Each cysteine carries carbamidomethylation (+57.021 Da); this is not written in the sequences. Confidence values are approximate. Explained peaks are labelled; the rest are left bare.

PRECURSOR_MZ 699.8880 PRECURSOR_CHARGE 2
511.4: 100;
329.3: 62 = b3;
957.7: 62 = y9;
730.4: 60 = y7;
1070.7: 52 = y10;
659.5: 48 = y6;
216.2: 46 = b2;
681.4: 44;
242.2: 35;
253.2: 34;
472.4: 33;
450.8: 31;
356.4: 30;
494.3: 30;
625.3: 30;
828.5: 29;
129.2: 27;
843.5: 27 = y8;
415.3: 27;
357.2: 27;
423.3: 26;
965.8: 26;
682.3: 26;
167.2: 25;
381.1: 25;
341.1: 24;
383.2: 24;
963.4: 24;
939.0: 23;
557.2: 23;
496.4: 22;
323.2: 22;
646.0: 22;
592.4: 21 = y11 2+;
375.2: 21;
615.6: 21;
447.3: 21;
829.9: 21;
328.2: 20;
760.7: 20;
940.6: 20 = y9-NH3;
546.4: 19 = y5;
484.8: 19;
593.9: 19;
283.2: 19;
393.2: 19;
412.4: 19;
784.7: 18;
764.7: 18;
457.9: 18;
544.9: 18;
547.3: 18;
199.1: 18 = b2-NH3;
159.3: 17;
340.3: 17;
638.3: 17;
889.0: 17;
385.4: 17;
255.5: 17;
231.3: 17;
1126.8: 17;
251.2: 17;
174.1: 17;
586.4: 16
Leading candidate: NTLLNLALQEGGR - confident
Mods: none
Molecular formula: C59H103N19O20
Theoretical neutral mass: 1397.7627 Da
Share of listed intensity explained: 25%
Cleavages seen: 7 of 12
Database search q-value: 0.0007
Protein's organism: Deinococcus radiodurans

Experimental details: Proteolytic enzyme: trypsin. Note that fragmentation was by HCD. MS2 resolution: low (0.5 m/z tolerance).